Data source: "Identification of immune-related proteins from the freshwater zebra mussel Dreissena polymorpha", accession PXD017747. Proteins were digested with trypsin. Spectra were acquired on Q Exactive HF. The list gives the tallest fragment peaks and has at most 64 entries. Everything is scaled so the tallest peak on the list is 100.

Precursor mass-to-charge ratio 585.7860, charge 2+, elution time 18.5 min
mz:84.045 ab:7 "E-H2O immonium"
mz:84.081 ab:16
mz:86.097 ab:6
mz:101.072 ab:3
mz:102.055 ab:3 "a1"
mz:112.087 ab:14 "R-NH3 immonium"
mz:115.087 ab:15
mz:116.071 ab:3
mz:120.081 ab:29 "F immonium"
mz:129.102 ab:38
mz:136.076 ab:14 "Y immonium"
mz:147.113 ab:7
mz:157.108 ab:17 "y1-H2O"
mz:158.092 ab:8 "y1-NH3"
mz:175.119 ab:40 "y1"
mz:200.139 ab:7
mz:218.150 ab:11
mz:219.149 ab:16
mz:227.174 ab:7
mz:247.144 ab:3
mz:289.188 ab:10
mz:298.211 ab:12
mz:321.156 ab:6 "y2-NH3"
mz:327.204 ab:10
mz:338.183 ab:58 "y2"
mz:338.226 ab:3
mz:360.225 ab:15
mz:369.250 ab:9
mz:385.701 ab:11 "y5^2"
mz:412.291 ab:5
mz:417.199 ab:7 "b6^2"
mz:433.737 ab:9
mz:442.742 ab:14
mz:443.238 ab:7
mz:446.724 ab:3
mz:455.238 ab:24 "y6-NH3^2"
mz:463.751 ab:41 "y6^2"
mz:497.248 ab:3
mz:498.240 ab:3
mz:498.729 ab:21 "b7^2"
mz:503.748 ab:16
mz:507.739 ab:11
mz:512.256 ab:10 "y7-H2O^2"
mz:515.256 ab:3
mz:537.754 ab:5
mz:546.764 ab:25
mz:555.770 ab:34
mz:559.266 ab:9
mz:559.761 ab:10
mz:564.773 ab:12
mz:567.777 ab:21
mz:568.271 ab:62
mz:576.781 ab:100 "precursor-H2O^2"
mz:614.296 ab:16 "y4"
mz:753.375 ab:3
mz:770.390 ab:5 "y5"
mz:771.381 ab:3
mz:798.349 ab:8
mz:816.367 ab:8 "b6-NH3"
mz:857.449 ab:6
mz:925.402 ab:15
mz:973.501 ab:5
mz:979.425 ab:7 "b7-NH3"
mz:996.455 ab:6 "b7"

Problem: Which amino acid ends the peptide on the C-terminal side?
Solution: R, that is, arginine.

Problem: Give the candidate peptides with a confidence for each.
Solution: {"EDRRFEYR": "98%"}

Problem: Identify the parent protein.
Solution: Dermatopontin (DPMN_014567, A0A9D4N9X5), residues 162 to 169.